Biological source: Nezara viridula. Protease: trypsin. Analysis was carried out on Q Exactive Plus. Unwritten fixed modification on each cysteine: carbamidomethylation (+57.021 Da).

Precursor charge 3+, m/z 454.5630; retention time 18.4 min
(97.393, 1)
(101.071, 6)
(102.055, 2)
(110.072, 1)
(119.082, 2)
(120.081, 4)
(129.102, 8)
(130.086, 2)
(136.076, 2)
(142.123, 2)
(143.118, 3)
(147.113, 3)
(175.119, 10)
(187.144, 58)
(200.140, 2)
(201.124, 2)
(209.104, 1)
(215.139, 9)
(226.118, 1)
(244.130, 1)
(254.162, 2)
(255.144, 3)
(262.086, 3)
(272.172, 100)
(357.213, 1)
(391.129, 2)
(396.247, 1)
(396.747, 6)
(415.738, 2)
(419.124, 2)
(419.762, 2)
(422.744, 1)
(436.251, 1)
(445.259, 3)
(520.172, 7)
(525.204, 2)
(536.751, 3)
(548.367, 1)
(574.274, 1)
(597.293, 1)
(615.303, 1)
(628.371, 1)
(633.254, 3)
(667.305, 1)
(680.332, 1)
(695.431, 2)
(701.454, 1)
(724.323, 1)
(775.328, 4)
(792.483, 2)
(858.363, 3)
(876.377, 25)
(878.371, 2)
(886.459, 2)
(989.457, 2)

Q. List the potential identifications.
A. TLTCEEIKDPR (secure)

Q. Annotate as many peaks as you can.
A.
175.119: y1
272.172: y2
628.371: y5
886.459: y7
574.274: y9 2+
215.139: b2
254.162: y2-H2O
255.144: y2-NH3
536.751: b9-H2O 2+
187.144: a2
244.130: int. KD
262.086: int. TC
357.213: int. IKD
391.129: int. TCE
419.124: int. CEE
520.172: int. TCEE
102.055: imm E

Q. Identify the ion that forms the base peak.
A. The ion y2 accounts for m/z 272.172: the last 2 residues (PR), charge 1+.